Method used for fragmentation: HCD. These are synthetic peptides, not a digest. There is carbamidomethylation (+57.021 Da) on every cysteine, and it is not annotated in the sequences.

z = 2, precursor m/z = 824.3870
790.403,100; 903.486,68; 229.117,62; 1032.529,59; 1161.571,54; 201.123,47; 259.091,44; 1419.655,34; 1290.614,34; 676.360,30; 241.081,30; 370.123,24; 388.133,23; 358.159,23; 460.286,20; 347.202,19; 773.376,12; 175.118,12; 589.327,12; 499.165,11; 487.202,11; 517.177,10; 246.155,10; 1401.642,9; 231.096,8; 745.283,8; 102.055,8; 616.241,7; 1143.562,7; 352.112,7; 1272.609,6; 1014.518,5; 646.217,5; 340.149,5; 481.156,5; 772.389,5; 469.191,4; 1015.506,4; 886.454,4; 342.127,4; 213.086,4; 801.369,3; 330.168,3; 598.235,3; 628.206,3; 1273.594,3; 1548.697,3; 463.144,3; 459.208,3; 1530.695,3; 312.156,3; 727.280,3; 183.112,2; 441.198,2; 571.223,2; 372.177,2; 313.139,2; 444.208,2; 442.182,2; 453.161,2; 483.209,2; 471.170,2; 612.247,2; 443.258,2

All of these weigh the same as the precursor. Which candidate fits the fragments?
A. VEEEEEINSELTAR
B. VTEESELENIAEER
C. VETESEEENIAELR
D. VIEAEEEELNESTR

VEEEEEINSELTAR, candidate A. Count of matched b and y ions: 18 for A, 5 for B, 6 for C and 2 for D.

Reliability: very strong, 99%
Labelled peaks: immonium E 102.06, y1 175.12, a2 201.12, b2 229.12, int EE-CO 231.10, int EE-H2O 241.08, y2 246.16, int EE 259.09, a3 330.17, b3-H2O 340.15, y3 347.20, b3 358.16, int EEE-H2O 370.12, int EEI 372.18, int EEE 388.13, y4-NH3 443.26, int EINS 444.21, a4 459.21, y4 460.29, b4-H2O 469.19, b4 487.20, int EEEE 517.18, y5 589.33, b5-H2O 598.24, b5 616.24, y6 676.36, b6-H2O 727.28, b6 745.28, y7-H2O 772.39, y7-NH3 773.38, y7 790.40, y8-NH3 886.45, y8 903.49, y9-H2O 1014.52, y9-NH3 1015.51, y9 1032.53, y10-H2O 1143.56, y10 1161.57, y11-H2O 1272.61, y11-NH3 1273.59, y11 1290.61, y12-H2O 1401.64, y12 1419.66, y13-H2O 1530.70, y13 1548.70